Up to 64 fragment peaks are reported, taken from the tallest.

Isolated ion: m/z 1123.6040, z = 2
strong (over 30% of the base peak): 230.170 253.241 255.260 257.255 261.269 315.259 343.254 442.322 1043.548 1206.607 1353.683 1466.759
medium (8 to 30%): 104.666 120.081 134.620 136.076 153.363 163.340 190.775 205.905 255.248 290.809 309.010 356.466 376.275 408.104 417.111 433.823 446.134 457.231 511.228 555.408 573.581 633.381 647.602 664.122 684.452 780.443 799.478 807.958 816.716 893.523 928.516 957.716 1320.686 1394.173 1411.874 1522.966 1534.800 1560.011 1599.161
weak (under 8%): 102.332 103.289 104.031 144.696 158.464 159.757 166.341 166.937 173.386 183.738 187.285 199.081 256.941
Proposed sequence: (+229.16)-IVLEDEDYFLFQEK(+229.16), 99%
Elemental formula: C100[13C]8H162N18[15N]2O31
Calculated monoisotopic mass: 2245.1924 Da
Cleavages seen: 12 of 13
From protein: 10 kDa heat shock protein, mitochondrial (MGAL_10B046844, A0A8B6GRZ3)
Species: Mytilus galloprovincialis
Neutral mass: 2245.193 Da
Order not shown by the fragments: Q12-E13
Peak identities: 376.275 -> y1; 633.381 -> y3; 780.443 -> y4; 893.523 -> y5; 343.254 -> b1; 442.322 -> b2; 555.408 -> b3; 684.452 -> b4; 799.478 -> b5; 928.516 -> b6; 1043.548 -> b7; 1206.607 -> b8; 1353.683 -> b9; 1466.759 -> b10; 315.259 -> a1; 457.231 -> int VLED; 120.081 -> imm. F; 136.076 -> imm. Y; 230.170 -> intact tag

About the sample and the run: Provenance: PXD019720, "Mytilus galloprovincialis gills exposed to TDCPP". The origin of the sample is Mytilus galloprovincialis. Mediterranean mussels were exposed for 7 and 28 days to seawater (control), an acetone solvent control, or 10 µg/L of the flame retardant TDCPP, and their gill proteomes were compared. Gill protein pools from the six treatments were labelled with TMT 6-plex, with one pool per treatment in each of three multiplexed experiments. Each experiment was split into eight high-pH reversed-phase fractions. Sample conditions: run type: fraction series; material: gills; mixed conditions: control, solvent control (acetone) and TDCPP 10 µg/L at 7 and 28 days; extract: high pH reversed-phase peptide fraction; fraction: fraction 4. Proteolysis was carried out with trypsin. MS used: LTQ Orbitrap Elite.